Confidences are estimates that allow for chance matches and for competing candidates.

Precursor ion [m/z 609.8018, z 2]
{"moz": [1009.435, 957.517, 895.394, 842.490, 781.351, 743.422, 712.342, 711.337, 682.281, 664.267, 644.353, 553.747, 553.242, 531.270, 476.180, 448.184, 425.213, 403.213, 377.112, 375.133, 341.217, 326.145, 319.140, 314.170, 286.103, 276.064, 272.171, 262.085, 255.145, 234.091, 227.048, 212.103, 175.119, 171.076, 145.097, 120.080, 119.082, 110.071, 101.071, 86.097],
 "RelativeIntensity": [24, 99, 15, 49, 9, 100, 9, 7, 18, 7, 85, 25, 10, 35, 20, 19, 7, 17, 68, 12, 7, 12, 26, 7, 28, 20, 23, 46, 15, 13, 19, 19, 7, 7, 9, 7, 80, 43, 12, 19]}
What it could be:
1) TC[+57.0215]DVVIQMPR (0.99)
Chemical formula: C50H87N15O16S2
Precursor error: -0.5 ppm
Neutral mass: 1217.589 Da
Order taken from the database: T1-C2
Interpreted peaks: {"175.119": "y1", "272.171": "y2", "403.213": "y3", "531.270": "y4", "644.353": "y5", "743.422": "y6", "842.490": "y7", "957.517": "y8", "262.085": "b2", "377.112": "b3", "476.180": "b4", "255.145": "y2-NH3", "314.170": "y5-NH3(2+)", "234.091": "a2", "448.184": "a4", "276.064": "internal-C[+57.0215]D", "341.217": "internal-VIQ", "375.133": "internal-C[+57.0215]DV", "86.097": "L/I immonium", "101.071": "Q immonium"}

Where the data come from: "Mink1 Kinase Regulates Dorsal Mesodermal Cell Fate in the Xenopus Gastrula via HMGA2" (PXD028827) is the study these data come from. The sample was taken from Xenopus tropicalis. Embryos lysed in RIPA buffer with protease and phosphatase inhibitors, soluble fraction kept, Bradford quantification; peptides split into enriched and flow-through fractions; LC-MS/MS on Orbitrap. Sample details: material: whole embryo lysate, soluble fraction; genotype: wild type; treatment: uninjected control; time: stage 10. Instrument = LTQ Orbitrap Elite.